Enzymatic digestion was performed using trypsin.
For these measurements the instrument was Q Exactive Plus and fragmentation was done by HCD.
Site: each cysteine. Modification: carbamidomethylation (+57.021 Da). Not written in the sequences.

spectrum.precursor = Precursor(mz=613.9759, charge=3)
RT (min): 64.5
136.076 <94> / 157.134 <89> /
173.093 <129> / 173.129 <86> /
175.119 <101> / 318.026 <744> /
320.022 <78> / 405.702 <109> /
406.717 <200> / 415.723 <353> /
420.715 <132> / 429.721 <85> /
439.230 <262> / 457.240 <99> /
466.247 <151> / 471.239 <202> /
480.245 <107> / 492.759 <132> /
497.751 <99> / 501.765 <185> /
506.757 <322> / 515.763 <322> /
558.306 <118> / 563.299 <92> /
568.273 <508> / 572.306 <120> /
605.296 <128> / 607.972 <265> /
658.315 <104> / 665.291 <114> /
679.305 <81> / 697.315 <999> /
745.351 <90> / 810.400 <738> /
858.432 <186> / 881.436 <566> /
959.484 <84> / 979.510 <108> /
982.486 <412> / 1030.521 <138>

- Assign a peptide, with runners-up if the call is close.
  ERKEDSLTALEEYTR
Reliability: 0.99

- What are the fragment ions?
  136.076: imm. Y; 173.093: int. TA; 175.119: y1; 405.702: y6++; 420.715: b7-H2O++; 429.721: b7++; 439.230: y3; 471.239: b8-H2O++; 480.245: b8++; 506.757: b9-H2O++; 515.763: b9++; 563.299: b10-H2O++; 568.273: y4; 572.306: b10++; 607.972: prec-H2O+++; 658.315: b5; 679.305: y5-H2O; 697.315: y5; 745.351: b6; 810.400: y6; 858.432: b7; 881.436: y7; 959.484: b8; 982.486: y8; 1030.521: b9

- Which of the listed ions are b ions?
  b5, b6, b7, b8, b9 and b10.

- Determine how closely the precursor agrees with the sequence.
  From the calculated m/z, 613.9743, an error of +2.6 ppm follows.